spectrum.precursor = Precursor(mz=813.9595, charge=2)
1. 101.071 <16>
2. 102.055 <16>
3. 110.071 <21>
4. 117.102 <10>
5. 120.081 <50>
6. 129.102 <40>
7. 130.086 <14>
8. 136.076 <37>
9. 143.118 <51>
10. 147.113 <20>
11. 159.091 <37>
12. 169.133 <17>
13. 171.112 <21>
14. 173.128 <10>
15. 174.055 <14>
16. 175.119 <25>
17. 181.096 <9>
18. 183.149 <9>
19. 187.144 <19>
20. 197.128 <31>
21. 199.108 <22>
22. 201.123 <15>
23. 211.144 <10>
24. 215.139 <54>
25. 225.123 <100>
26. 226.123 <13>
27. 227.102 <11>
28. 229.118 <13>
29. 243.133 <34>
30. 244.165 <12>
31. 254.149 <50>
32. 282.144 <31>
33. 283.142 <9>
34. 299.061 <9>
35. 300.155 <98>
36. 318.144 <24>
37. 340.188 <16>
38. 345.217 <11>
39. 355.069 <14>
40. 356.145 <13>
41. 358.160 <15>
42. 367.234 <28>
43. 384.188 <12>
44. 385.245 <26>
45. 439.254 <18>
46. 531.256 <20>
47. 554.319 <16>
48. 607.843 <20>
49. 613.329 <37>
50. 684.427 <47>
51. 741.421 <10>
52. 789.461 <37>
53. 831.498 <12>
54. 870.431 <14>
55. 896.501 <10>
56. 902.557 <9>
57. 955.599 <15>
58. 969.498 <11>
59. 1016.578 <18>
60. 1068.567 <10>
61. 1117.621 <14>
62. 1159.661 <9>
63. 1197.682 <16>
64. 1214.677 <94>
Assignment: ELGIPTANFPLEVVK - firm, 99%
Elemental formula: C76H123N17O22
Calculated mass: 1625.9029 Da
Error: +1.0 ppm
Bonds covered: 8 of 14
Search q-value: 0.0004
Source protein: Putative riboflavin kinase (Rfk, O76206)
Precursor neutral mass: 1625.904 Da
Ion assignments:
mz,ion
102.055,a1
120.081,imm F
129.102,y1-H2O
130.086,y1-NH3
143.118,int(LG-CO)
147.113,y1
171.112,int(LG)
181.096,int(PT-H2O)
183.149,int(IP-CO)
199.108,int(PT)
201.123,int(EV-CO)
211.144,int(IP)
215.139,a2
225.123,b2-H2O
229.118,int(EV)
243.133,b2
282.144,b3-H2O
300.155,b3
340.188,int(PLE)
384.188,int(PTAN)
439.254,int(PLEV)
531.256,int(PTANF)
607.843,y11^2
684.427,y6
831.498,y7
1016.578,y9
1117.621,y10
1214.677,y11

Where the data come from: Sample source (organism): Drosophila melanogaster. The sample was digested using trypsin. Which instrument and fragmentation? Q Exactive and HCD.